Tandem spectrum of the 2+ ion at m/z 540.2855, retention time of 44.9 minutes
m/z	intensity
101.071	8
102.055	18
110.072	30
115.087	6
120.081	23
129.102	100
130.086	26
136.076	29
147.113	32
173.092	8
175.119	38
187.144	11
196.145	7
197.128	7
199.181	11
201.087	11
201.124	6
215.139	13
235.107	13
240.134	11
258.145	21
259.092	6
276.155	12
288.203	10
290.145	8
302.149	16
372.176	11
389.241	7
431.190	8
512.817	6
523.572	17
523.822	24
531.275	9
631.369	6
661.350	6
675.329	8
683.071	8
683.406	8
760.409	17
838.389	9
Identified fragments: 102.055 is imm(E), 129.102 is y1-H2O, 130.086 is y1-NH3, 136.076 is imm(Y), 147.113 is y1, 258.145 is y2-H2O, 276.155 is y2, 302.149 is b2-H2O, 372.176 is int EEL, 389.241 is y3, 431.190 is b3-H2O, 531.275 is p-H2O²⁺, 631.369 is y5, 760.409 is y6
Peptide: [Formyl]-YKEELIEK
Probability: 90%
Elemental formula: C49H78N10O17; Matched intensity: 50%; Backbone bonds with an ion: 5 of 7; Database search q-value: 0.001; Source protein: Ribosomal protein uL24-like (RPL26L1, Q9UNX3); Measured neutral mass: 1078.556 Da

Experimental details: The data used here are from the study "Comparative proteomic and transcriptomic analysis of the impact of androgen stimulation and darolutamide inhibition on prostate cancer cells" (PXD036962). Derived from Homo sapiens. The proteins were cleaved with trypsin. Acquisition: HCD on Q Exactive Plus.